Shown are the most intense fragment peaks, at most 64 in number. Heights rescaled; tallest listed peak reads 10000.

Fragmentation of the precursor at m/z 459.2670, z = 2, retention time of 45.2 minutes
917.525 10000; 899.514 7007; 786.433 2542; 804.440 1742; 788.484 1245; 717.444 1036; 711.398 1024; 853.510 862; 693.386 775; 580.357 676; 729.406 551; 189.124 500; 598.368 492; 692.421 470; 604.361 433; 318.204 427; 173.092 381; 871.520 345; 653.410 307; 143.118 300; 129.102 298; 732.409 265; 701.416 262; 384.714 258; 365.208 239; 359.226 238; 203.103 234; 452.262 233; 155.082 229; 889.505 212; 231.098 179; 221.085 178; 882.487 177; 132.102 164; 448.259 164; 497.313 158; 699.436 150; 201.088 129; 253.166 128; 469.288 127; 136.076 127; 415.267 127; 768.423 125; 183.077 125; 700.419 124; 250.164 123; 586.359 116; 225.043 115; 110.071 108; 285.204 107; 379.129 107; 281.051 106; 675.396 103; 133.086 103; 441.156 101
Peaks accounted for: 132.102 -> y1, 173.092 -> a2, 183.077 -> b2-H2O, 189.124 -> y2, 201.088 -> b2, 359.226 -> y6++, 365.208 -> b6++, 384.714 -> b7-H2O++, 448.259 -> y4, 452.262 -> b4-H2O, 580.357 -> b5-H2O, 598.368 -> b5, 604.361 -> y5, 700.419 -> y6-NH3, 701.416 -> a6, 711.398 -> b6-H2O, 717.444 -> y6, 729.406 -> b6, 768.423 -> b7-H2O, 786.433 -> b7, 788.484 -> y7, 917.525 -> p
Peptide candidates:
1. EALRKMGL [99%]
PTMs: none; Precursor mass error: +3.3 ppm; Share of listed intensity explained: 57%; Bond coverage: 7 of 7; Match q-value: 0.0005; Residues the ladder does not order: none

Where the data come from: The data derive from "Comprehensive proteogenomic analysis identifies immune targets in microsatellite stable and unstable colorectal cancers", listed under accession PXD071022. Sample organism: Homo sapiens. Sample details: material: primary tumor tissue (colon); clinical group: colorectal signet ring cell carcinoma; extract: HLA class I peptides (W6/32 immunoprecipitation). The analysis was done without digesting the sample with a protease. Source instrument: Orbitrap Ascend.